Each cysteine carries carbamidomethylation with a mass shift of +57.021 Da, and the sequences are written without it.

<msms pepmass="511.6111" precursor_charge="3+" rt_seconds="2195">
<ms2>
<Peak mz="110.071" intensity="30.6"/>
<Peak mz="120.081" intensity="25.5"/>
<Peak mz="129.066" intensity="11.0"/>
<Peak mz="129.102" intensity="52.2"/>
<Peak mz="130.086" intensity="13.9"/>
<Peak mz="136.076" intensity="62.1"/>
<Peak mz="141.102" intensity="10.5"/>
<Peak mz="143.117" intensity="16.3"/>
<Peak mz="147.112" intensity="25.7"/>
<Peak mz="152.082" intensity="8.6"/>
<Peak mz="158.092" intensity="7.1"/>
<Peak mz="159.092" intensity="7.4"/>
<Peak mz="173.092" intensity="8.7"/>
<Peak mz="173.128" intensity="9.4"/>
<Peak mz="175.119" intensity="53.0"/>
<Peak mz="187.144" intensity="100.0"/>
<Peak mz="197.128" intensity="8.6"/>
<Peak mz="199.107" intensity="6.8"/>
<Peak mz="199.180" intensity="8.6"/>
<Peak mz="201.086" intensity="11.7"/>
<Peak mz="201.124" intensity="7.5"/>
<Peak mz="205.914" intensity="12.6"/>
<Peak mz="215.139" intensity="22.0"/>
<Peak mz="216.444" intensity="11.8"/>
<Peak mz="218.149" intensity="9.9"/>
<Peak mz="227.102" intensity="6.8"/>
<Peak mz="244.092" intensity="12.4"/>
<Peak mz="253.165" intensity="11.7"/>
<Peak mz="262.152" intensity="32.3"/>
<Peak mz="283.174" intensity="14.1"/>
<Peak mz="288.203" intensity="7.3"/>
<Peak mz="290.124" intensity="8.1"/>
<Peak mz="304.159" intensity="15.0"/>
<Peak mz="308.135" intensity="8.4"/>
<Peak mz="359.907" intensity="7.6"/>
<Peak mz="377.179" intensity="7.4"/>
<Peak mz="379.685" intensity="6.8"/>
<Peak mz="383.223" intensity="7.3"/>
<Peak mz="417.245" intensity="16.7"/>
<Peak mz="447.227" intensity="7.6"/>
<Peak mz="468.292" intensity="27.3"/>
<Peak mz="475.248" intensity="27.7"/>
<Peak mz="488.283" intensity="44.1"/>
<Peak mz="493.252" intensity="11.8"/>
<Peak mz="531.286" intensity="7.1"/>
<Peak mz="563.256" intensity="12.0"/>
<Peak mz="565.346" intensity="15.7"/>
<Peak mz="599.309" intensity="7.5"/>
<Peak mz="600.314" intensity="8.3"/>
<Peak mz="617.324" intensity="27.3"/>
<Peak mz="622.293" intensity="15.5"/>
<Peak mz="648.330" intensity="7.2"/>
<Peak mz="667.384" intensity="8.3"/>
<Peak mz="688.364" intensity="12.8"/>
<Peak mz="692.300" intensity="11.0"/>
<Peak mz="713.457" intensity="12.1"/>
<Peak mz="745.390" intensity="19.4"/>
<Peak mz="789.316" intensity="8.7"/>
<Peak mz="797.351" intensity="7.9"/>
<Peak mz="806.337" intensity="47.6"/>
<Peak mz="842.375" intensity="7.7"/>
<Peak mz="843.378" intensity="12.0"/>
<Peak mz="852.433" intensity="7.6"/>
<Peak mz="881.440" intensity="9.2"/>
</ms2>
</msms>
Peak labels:
* 175.119 = y1
* 468.292 = y4
* 565.346 = y5
* 283.174 = y5²⁺
* 881.440 = b9
* 158.092 = y1-NH3
* 253.165 = b2-NH3
Best candidate: LRPPGSTGDSPPVPR - good, 90%
Elemental formula: C66H109N21O21; Theoretical neutral mass: 1531.8107 Da; Precursor mass error: +0.5 ppm; Matched intensity: 13%; Cleavages seen: 4 of 14; Protein: Inositol polyphosphate multikinase (Ipmk, Q7TT16); Species: Mus musculus; Precursor neutral mass: 1531.811 Da; Stretches of unproven order: L1-D9, P12-P14
Apparently also in the isolation window: IGGHGAEYGAEALER, charge 3, m/z 510.58; its peaks: y2 304.159, y3 417.245, y4 488.283, b6 493.252, y5 617.324, b7 622.293, y6 688.364, b9 842.375

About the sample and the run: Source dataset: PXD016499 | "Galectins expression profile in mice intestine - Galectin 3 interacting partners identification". The sample under study is from Mus musculus. Sample conditions: strain: C57BL/6; material: jejunum enterocytes. Enzymatic digestion was performed using trypsin. Ions fragmented via HCD.